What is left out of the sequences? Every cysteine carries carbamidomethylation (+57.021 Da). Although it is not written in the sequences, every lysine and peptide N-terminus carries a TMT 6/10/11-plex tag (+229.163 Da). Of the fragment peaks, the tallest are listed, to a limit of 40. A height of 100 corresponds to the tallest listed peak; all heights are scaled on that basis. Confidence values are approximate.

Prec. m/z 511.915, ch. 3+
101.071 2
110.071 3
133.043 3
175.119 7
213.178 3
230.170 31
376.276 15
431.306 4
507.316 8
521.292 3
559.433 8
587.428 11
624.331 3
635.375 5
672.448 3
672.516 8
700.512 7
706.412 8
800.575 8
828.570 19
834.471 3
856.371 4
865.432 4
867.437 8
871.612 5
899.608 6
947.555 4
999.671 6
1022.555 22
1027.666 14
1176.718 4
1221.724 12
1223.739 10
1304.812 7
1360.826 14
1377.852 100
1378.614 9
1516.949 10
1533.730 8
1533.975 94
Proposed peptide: YQMGCECK (strong)
PTMs: only the fixed ones; Chemical formula: C58[13C]8H106N14[15N]2O19S3; Monoisotopic mass: 1532.7191 Da; Intensity explained: 13%; Backbone bonds with an ion: 2 of 7; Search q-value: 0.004; Protein: Metalloproteinase inhibitor 2 (TIMP2, P16035); Position in protein: 148-155
Peak assignments: imm Q (101.071), imm C(cam) (133.043), intact tag (230.170), y1 (376.276), b2 (521.292), a3 (624.331), precursor (1533.730)

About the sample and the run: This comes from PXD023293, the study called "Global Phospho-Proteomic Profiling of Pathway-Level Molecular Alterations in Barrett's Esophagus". The sample was sourced from Homo sapiens. The sample: material: esophageal biopsy; multiplexed: Barrett's esophagus, paired adjacent normal and non-Barrett's control biopsies. Digestion of the proteins employed trypsin. Data were collected on Q Exactive HF-X. Where isotope peaks gave a fragment's charge, it was converted to its singly charged m/z.